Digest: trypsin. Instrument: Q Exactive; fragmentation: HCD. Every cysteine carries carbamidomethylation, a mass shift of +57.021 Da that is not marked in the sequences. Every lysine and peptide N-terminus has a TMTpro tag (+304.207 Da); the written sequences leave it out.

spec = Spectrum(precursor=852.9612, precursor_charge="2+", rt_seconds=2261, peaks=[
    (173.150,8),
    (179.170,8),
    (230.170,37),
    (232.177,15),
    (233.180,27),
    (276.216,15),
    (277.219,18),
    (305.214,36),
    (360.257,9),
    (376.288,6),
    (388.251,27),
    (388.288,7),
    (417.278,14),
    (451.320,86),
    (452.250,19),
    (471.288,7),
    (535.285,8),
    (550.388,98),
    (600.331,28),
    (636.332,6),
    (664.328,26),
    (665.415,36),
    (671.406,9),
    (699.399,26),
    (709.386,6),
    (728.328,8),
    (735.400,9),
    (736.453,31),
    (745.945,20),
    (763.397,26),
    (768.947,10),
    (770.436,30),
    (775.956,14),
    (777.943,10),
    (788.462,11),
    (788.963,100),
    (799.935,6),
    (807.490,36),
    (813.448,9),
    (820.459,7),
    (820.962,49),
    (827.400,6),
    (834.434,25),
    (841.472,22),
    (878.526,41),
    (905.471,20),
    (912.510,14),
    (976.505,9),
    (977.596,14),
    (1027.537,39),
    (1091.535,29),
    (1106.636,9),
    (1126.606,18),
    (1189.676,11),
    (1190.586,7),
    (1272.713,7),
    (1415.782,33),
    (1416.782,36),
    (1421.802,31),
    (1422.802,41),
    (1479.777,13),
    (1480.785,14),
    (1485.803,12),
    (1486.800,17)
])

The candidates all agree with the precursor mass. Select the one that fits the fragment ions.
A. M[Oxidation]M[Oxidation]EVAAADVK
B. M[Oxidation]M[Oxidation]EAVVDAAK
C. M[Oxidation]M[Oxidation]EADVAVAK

Result: A, M[Oxidation]M[Oxidation]EVAAADVK. Matching the b and y ions to the spectrum gives 11 for A, 6 for B and 5 for C.

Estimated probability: 0.99
Fragment annotation:
451.320 → y1
550.388 → y2
665.415 → y3
736.453 → y4
807.490 → y5
878.526 → y6
977.596 → y7
1106.636 → y8
452.250 → b1
728.328 → b3
827.400 → b4
1189.676 → y9-CH4SO
535.285 → b2-CH4SO
664.328 → b3-CH4SO
763.397 → b4-CH4SO
834.434 → b5-CH4SO
905.471 → b6-CH4SO
976.505 → b7-CH4SO
1091.535 → b8-CH4SO
820.962 → precursor-CH4SO^2
305.214 → tag ion